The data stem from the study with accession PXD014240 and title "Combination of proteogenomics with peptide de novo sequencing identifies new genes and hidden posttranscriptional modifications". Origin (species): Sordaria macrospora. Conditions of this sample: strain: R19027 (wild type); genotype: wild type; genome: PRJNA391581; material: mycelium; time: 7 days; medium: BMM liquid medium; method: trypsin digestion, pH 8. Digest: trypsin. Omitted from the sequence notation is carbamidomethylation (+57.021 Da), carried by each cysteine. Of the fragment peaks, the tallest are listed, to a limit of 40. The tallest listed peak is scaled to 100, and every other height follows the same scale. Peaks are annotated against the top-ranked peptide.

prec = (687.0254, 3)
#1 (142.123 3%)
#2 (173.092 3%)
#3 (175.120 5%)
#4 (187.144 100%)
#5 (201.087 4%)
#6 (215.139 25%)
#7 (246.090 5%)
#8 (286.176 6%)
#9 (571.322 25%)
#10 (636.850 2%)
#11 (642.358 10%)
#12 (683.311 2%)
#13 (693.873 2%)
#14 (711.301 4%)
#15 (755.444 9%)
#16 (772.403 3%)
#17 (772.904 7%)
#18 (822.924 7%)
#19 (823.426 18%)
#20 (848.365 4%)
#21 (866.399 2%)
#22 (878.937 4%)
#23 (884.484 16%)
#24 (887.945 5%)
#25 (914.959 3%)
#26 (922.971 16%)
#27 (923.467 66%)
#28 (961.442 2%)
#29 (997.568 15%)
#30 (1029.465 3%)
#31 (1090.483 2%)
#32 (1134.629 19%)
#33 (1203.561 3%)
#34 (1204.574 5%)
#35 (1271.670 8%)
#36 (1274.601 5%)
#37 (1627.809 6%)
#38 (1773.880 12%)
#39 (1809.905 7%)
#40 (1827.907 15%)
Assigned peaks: 173.092 = internal-AE-CO; 175.120 = y1; 187.144 = a2; 201.087 = internal-AE; 215.139 = b2; 286.176 = b3; 571.322 = y5; 642.358 = y6; 755.444 = y7; 772.403 = y14++; 822.924 = y15++; 878.937 = y16-NH3++; 884.484 = y8; 922.971 = y17++; 997.568 = y9; 1134.629 = y10; 1627.809 = y15-NH3; 1773.880 = y16; 1827.907 = y17-NH3
Proposed peptide: TIAETSANHHLELAPGIER (confident)
Error: +2.4 ppm
Intensity explained: 65%
Protein: Rab GDP dissociation inhibitor (SMACR_01701, A0A8S9A132)
Position in protein: 375-393
Taxon: Sordaria macrospora
Cleavage: one end was not made by the enzyme
Residues the ladder does not order: T1-I2, S6-H9, P15-E18